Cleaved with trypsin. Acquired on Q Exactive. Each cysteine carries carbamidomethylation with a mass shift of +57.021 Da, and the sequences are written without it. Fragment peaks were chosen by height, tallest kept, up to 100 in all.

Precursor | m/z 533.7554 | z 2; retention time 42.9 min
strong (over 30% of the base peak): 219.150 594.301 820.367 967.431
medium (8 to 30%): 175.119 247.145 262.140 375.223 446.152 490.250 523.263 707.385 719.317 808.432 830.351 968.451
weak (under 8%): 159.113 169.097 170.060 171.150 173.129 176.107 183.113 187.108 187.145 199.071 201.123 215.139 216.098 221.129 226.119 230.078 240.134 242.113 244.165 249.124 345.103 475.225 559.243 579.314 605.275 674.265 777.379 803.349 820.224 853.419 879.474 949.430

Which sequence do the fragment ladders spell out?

Precursor record: m/z 533.7554 | charge 2+ | neutral mass 1065.496 Da.

y ladder, read from the C-terminal end, beginning with water plus a proton (19.018):
y2 262.140: +243.122 = maybe D + K, or R + S; order not shown
y3 375.223: +113.083 = L/I
y4 490.250: +115.027 = D
y5 605.275: +115.025 = D
y6 719.317: +114.042 = N
y7 820.367: +101.050 = T
y8 967.431: +147.064 = F
From the end of the y ladder to the whole peptide (MH+): 99.07 = V

Together the steps give VFTNDDL[243.122 Da], with each open stretch written as its mass. L = Leu or Ile.

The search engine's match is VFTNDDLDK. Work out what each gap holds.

243.122 Da is DK, whose residues add up to 243.122.
The peptide's calculated mass is 1065.498 Da.

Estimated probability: 0.99
Assigned peaks:
216.10  int(TN)
219.15  a2
221.13  int(FT-CO)
230.08  int(ND)
247.15  b2
249.12  int(FT)
262.14  y2
345.10  int(NDD)
375.22  y3
446.15  int(TNDD)
475.23  y8-H2O^2
490.25  y4
559.24  b5-H2O
605.28  y5
674.27  b6-H2O
719.32  y6
803.35  y7-NH3
820.37  y7
949.43  y8-H2O
967.43  y8